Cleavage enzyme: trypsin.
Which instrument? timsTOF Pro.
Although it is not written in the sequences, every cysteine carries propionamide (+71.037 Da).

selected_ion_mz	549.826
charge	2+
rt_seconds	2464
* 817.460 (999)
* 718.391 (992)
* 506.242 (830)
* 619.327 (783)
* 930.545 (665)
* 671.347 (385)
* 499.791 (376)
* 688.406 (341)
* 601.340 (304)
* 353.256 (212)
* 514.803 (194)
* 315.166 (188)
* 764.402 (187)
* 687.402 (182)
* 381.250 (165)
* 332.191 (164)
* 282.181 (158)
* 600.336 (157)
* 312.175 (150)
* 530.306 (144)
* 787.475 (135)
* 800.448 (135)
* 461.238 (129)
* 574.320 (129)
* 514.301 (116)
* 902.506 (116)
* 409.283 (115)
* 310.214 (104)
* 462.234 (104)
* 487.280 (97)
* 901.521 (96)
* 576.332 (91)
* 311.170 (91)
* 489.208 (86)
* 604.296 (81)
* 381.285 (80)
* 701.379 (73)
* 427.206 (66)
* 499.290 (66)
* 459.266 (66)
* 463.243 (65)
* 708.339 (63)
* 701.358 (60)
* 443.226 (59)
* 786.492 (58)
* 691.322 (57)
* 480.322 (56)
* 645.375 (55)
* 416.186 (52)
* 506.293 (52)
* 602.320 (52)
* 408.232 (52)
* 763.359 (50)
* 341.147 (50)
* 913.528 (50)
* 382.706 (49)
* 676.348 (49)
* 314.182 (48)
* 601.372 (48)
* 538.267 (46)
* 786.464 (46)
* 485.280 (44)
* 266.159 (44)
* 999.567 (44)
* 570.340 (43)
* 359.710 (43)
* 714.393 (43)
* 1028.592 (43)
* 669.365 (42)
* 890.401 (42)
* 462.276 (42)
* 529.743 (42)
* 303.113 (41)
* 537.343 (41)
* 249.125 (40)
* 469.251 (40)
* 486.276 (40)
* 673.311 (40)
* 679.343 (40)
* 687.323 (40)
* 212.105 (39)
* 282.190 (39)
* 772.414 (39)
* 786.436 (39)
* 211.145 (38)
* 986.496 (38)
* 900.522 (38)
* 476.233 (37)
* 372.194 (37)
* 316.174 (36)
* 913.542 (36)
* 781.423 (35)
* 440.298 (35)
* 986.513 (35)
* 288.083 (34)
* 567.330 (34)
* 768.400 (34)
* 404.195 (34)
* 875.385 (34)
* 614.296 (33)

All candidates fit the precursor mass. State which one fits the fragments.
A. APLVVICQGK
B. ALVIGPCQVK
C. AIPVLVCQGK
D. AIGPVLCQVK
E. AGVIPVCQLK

Answer: A

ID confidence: 99%
Peak assignments: 211.145 [PL internal]; 282.181 [b3]; 303.113 [CQ internal]; 310.214 [PLV internal]; 314.182 [y3-H2O]; 315.166 [y3-NH3]; 332.191 [y3]; 353.256 [a4]; 381.250 [b4]; 409.283 [PLVV internal]; 480.322 [b5]; 486.276 [VVIC internal]; 489.208 [y4-NH3]; 506.242 [y4]; 514.301 [y9++]; 619.327 [y5]; 701.358 [y6-NH3]; 718.391 [y6]; 817.460 [y7]; 913.528 [y8-NH3]; 930.545 [y8]